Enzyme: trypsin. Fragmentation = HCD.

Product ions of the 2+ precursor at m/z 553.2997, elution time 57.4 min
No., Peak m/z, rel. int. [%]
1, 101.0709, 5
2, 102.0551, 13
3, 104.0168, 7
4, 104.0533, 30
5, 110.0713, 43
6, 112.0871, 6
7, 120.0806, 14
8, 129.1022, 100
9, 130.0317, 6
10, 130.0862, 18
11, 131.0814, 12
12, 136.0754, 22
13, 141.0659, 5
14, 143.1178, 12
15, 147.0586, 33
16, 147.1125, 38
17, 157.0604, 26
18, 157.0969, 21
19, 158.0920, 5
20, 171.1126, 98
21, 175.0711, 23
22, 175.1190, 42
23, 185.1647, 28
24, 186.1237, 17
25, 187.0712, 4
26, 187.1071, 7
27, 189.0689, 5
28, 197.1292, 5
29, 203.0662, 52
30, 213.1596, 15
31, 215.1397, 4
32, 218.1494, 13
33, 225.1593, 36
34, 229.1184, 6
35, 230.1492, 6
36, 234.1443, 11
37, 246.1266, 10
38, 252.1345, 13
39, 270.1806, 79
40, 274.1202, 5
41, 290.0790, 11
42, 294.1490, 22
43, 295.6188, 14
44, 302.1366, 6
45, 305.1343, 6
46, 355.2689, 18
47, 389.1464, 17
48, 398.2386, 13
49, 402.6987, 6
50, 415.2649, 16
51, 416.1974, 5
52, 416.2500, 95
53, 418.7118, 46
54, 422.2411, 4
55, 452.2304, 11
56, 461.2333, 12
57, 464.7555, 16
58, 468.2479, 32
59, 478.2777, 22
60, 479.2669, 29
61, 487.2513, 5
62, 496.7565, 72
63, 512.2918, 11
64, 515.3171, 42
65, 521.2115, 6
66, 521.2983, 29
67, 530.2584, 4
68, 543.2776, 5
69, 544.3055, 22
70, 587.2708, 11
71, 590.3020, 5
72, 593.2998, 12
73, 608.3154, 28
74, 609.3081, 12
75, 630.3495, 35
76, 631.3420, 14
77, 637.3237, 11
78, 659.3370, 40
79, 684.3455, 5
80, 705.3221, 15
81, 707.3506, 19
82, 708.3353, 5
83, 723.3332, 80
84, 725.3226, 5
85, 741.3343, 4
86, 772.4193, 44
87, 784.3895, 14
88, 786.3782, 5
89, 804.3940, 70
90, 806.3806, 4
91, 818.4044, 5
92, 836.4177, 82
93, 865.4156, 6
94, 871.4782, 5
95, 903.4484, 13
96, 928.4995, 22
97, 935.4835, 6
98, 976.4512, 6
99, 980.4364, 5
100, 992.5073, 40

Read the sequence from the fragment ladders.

Precursor m/z = 553.2997, charge = 2+, neutral mass = 1104.585 Da.

y series, read from the C-terminus, beginning at water plus a proton (19.018):
y1 147.1125: +128.0947 = K
y2 294.1490: +147.0365 = M(+15.99)
y3 422.2411: +128.0921 = K
y4 479.2669: +57.0258 = G
y6 723.3332: +244.0663 = a gap that could be D + E
y7 836.4177: +113.0845 = L/I
y8 935.4835: +99.0658 = V
y9 992.5073: +57.0238 = G
Gap between the last y ion and the whole peptide (MH+): 113.08 = L/I

Reading the b ions from the N-terminus, with a proton (1.007) as the start:
b2 171.1126: +170.1053 = a gap that could be A + V, or G + L/I
b3 270.1806: +99.0680 = V

So far the sequence reads LGVL[gap 244.0663]GKM[Oxidation]K, with masses in place of the unread parts. Any L could be I.

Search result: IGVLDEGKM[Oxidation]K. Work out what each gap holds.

244.0663 = DE (calculated 244.070)
Its calculated mass is 1104.585 Da, and the precursor gives 1104.585.

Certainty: 0.99
Peak annotations:
129.1022,y1-H2O
171.1126,b2
836.4177,y7
723.3332,y6
270.1806,b3
496.7565,y9++
418.7118,y7++
772.4193,y7-CH4SO
659.3370,y6-CH4SO
992.5073,y9
147.1125,y1
468.2479,y8++
104.0533,M immonium
479.2669,y4
521.2983,precursor-CH4SO++
294.1490,y2
544.3055,y5-CH4SO
130.0862,y1-NH3
464.7555,y9-CH4SO++
415.2649,y4-CH4SO
705.3221,y6-H2O
102.0551,E immonium
143.1178,a2
935.4835,y8
230.1492,y2-CH4SO
818.4044,y7-H2O
590.3020,y5-H2O
422.2411,y3